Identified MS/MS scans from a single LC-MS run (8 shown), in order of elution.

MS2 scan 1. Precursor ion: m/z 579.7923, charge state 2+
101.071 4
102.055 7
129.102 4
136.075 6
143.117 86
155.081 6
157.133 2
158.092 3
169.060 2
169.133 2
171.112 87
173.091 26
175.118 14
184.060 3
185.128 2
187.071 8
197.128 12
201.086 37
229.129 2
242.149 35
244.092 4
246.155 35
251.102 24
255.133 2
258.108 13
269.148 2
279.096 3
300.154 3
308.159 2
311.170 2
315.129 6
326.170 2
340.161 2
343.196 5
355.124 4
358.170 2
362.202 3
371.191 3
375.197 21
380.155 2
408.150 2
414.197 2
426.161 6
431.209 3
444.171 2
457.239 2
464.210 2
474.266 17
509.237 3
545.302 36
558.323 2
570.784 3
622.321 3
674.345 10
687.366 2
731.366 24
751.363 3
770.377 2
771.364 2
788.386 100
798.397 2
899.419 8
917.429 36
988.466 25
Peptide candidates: {"GLAEGGEAVEAR": "confident"}
Peak assignments:
y(1)	175.12
y(2)	246.16
y(3)	375.20
y(4)	474.27
y(5)	545.30
y(6)	674.35
y(7)	731.37
y(8)	788.39
y(9)	917.43
y(10)	988.47
b(2)	171.11
b(3)	242.15
b(4)	371.19
y(1)-NH3	158.09
y(2)-NH3	229.13
y(3)-NH3	358.17
y(4)-NH3	457.24
y(8)-H2O	770.38
y(8)-NH3	771.36
y(9)-H2O	899.42
a(2)	143.12
a(4)	343.20
prec-H2O²⁺	570.78
internal-LA-CO	157.13
internal-EG-H2O	169.06
internal-AE-CO	173.09
internal-LA	185.13
internal-EG	187.07
internal-AE	201.09
internal-EGG	244.09
internal-AEG	258.11
internal-EAV	300.15
internal-AEGG	315.13
immonium E	102.06

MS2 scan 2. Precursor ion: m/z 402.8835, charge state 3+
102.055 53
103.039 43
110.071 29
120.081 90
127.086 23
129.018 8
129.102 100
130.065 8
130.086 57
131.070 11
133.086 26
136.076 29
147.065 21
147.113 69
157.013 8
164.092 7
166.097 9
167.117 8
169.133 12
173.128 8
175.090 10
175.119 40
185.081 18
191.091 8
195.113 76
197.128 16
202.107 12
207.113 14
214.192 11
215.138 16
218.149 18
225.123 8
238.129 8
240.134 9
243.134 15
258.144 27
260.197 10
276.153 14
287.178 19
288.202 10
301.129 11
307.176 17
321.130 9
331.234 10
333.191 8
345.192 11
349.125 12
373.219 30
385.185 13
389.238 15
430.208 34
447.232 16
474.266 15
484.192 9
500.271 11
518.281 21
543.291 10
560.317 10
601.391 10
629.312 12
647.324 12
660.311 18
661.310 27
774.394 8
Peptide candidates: {"KGFNLEELEK": "confident"}
Peak assignments:
y(1)	147.11
y(2)	276.15
y(3)	389.24
y(4)	518.28
y(5)	647.32
b(3)	333.19
b(4)	447.23
b(5)	560.32
y(1)-H2O	129.10
y(1)-NH3	130.09
y(2)-H2O	258.14
y(4)-H2O	500.27
y(5)-H2O	629.31
b(4)-NH3	430.21
b(5)-NH3	543.29
immonium E	102.06
immonium F	120.08

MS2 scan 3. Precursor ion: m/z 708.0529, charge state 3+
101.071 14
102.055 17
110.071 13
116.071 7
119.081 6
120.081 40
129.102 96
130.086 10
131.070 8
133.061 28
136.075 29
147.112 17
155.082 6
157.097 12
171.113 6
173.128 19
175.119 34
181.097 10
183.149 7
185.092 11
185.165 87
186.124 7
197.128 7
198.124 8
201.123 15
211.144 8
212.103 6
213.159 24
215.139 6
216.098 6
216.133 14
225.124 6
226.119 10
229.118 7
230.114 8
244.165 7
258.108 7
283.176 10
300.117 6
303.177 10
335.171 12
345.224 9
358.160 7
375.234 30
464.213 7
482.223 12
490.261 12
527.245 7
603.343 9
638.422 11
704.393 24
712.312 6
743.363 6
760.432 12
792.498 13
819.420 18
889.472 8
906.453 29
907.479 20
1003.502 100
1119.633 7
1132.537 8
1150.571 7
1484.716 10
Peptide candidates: {"VISKPLPGPTEPSDTLDSIR": "confident"}
Peak assignments:
y(1)	175.12
y(3)	375.23
y(4)	490.26
y(5)	603.34
y(6)	704.39
y(7)	819.42
y(8)	906.45
y(9)	1003.50
y(10)	1132.54
y(14)	1484.72
b(2)	213.16
b(6)	638.42
b(8)	792.50
b(11)	1119.63
a(2)	185.17
internal-PG	155.08
internal-PS-CO	157.10
internal-IS-CO	173.13
internal-PL-CO	183.15
internal-PS	185.09
internal-TL-H2O	197.13
internal-SK-H2O	198.12
internal-IS	201.12
internal-PL	211.14
internal-TL	215.14
internal-SK	216.13
internal-LD	229.12
internal-PSD	300.12
internal-PGPTE	482.22
immonium E	102.06

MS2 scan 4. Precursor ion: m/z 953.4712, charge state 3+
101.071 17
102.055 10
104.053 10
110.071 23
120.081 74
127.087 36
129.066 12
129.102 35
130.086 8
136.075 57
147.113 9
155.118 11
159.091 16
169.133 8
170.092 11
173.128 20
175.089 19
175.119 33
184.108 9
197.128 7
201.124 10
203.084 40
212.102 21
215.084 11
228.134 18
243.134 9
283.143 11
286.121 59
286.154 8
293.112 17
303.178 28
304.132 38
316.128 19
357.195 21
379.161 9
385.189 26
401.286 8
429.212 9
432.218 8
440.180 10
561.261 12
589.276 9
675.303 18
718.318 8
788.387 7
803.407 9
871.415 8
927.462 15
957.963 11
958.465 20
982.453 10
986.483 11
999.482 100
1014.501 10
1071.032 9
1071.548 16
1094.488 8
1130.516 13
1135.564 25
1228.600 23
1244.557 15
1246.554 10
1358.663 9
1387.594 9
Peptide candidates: {"AMTVWELISSEYFTEEQRQELLR": "probable"}
Peak assignments:
y(1)	175.12
y(3)	401.29
y(15)²⁺	957.96
y(16)²⁺	1014.50
y(17)²⁺	1071.03
y(18)²⁺	1135.56
y(19)²⁺	1228.60
b(2)	203.08
b(3)	304.13
b(5)	589.28
b(6)	718.32
b(3)-H2O	286.12
b(4)-H2O	385.19
a(2)	175.09
internal-WEL	429.21
internal-EYF	440.18
immonium Q	101.07
immonium E	102.06
immonium M	104.05
immonium F	120.08
immonium Y	136.08
immonium W	159.09
y(15)²⁺+i	958.47

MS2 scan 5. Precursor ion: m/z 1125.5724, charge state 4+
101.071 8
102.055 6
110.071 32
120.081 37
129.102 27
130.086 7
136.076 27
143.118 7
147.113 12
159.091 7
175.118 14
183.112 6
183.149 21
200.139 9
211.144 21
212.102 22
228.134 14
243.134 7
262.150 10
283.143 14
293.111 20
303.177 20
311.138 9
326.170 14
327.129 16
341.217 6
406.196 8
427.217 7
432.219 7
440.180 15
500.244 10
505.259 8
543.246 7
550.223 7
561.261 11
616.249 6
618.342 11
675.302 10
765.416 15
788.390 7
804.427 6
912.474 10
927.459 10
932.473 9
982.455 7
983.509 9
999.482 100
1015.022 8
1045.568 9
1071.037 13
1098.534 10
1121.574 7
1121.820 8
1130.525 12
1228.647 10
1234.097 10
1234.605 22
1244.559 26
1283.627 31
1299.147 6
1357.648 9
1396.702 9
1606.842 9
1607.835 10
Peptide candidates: {"AKPGPQDIIERPFYDLWNPDNPLDTPLIGQDAFFLEQTK": "probable"}
Peak assignments:
y(1)	147.11
y(4)	505.26
y(5)	618.34
y(6)	765.42
y(7)	912.47
y(8)	983.51
y(9)	1098.53
y(11)	1283.63
y(12)	1396.70
y(14)	1606.84
b(2)	200.14
b(18)²⁺	1071.04
b(21)²⁺	1234.10
y(1)-H2O	129.10
y(1)-NH3	130.09
b(2)-NH3	183.11
internal-PLD	326.17
internal-NPD	327.13
internal-PLDT	427.22
immonium Q	101.07
immonium E	102.06
immonium F	120.08
immonium Y	136.08
immonium W	159.09
b(21)²⁺+i	1234.61
y(14)+i	1607.84

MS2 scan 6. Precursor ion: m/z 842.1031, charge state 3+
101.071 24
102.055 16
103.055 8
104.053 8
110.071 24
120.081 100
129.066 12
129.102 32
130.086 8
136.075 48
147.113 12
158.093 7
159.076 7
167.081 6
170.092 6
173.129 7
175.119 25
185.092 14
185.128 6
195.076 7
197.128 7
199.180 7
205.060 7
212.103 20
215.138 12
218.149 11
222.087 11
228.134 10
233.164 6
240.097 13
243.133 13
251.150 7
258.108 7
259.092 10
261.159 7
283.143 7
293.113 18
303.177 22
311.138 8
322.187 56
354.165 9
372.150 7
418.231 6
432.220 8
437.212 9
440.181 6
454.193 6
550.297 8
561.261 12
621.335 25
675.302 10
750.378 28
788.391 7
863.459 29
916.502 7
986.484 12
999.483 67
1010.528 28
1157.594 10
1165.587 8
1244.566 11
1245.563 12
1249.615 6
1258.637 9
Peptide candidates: {"EELLSHQSQLTTFFLEALDFR": "probable"}
Peak assignments:
y(1)	175.12
y(2)	322.19
y(3)	437.21
y(4)	550.30
y(5)	621.34
y(6)	750.38
y(7)	863.46
y(8)	1010.53
y(9)	1157.59
y(10)	1258.64
b(2)	259.09
b(10)	1165.59
y(1)-NH3	158.09
b(3)-H2O	354.17
b(11)-NH3	1249.62
a(1)	102.06
internal-AL	185.13
internal-LT-H2O	197.13
internal-LT	215.14
internal-FL-CO	233.16
internal-EL	243.13
internal-FL	261.16
immonium Q	101.07
immonium H	110.07
immonium F	120.08

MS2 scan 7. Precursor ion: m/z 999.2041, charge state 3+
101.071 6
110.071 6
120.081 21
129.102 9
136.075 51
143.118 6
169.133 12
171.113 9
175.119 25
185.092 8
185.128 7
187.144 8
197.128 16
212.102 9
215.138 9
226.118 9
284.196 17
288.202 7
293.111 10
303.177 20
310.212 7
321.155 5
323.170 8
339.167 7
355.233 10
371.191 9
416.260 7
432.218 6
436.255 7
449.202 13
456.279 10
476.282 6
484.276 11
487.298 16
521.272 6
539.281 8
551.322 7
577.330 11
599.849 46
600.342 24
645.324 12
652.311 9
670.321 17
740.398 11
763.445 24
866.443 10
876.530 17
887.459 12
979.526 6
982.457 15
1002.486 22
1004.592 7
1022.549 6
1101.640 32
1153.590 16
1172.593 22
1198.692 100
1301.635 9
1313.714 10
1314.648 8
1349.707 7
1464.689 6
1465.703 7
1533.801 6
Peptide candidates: {"GLLAEPGPSSLMPVLGYDPPQLYLAQLR": "confident"}
Peak assignments:
y(1)	175.12
y(2)	288.20
y(3)	416.26
y(4)	487.30
y(6)	763.45
y(7)	876.53
y(8)	1004.59
y(9)	1101.64
y(9)²⁺	551.32
y(10)	1198.69
y(10)²⁺	599.85
y(11)	1313.71
y(13)	1533.80
b(2)	171.11
b(3)	284.20
b(4)	355.23
b(5)	484.28
b(11)	1022.55
b(12)	1153.59
b(14)	1349.71
a(2)	143.12
a(5)	456.28
internal-PV-CO	169.13
internal-PS	185.09
internal-LA	185.13
internal-PV	197.13
internal-PQ	226.12
internal-PVL	310.21
internal-PPQ	323.17
internal-PGPS	339.17
internal-PPQL	436.26
internal-LGYD	449.20
internal-PGPSSL	539.28
internal-PVLGYD	645.32
immonium Q	101.07
immonium Y	136.08
Likely interfering peptide: TLSSSTQASIEIDSLYEGIDFYTSITR (3+), giving b(2) 215.14, y(4) 476.28, y(5) 577.33, y(7) 887.46, y(8) 1002.49, y(10) 1172.59, y(11) 1301.64, y(12) 1464.69

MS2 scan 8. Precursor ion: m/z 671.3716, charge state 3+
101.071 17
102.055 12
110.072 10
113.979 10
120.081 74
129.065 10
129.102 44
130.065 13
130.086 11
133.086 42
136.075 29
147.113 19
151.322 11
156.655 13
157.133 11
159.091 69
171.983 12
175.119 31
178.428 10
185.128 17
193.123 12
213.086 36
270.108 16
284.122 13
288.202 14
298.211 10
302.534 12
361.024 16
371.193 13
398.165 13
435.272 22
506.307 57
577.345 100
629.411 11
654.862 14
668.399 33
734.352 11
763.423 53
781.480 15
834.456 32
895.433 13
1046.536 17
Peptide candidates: {"LALEQLLAGGPDAWAAFLR": "confident"}
Peak assignments:
y(1)	175.12
y(2)	288.20
y(3)	435.27
y(4)	506.31
y(5)	577.35
y(6)	763.42
y(7)	834.46
y(9)	1046.54
b(2)	185.13
b(3)	298.21
b(6)	668.40
b(7)	781.48
a(2)	157.13
internal-AG	129.07
internal-PD	213.09
internal-GPD	270.11
internal-PDA	284.12
internal-LEQ	371.19
immonium Q	101.07
immonium E	102.06
immonium F	120.08
immonium W	159.09

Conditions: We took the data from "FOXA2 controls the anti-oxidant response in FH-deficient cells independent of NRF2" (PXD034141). Sampled organism(s): Mus musculus. Sample details: strain: Fh1fl/fl cell line; material: cells; genotype: wild type (Fh1 floxed); time: 48 hours culture; extract: RIME immunoprecipitation, on-bead tryptic digest. The proteins underwent trypsin digestion. Fragmentation was carried out by HCD, with Q Exactive HF as the instrument.